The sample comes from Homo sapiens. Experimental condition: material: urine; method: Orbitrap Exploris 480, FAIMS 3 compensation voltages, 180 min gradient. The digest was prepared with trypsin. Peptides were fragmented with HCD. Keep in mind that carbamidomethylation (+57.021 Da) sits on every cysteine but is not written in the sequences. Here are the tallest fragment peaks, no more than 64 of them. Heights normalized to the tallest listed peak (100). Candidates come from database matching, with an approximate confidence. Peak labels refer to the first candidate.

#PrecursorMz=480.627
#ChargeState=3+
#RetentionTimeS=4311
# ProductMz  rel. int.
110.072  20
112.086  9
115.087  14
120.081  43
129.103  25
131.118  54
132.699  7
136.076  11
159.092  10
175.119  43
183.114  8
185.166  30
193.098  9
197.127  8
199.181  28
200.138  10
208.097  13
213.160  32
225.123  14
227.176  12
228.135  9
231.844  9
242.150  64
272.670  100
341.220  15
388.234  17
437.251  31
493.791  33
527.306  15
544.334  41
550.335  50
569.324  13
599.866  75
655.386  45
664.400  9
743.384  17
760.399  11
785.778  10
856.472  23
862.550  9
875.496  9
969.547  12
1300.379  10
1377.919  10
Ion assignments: imm(R-NH3) 112.086, y1 175.119, int. VL-CO 185.166, int. LL-CO 199.181, int. QV-CO 200.138, int. VL 213.160, b2-NH3 225.123, int. LL 227.176, int. QV 228.135, b2 242.150, y5++ 272.670, b3 341.220, y8++ 437.251, y9++ 493.791, y5-NH3 527.306, y5 544.334, y10++ 550.335, y11++ 599.866, y12-NH3++ 655.386, y7-NH3 743.384, y7 760.399, y8-NH3 856.472, y9-NH3 969.547
Top candidate: LQVLLLTDGVGRR
Confidence: 99%
Alternative assignments: none
Modifications: none; Elemental formula: C63H114N20O18; Protein: Cubilin (CUBN, O60494); Location: 1366-1378; Protein's organism: Homo sapiens; Observed mass: 1438.859 Da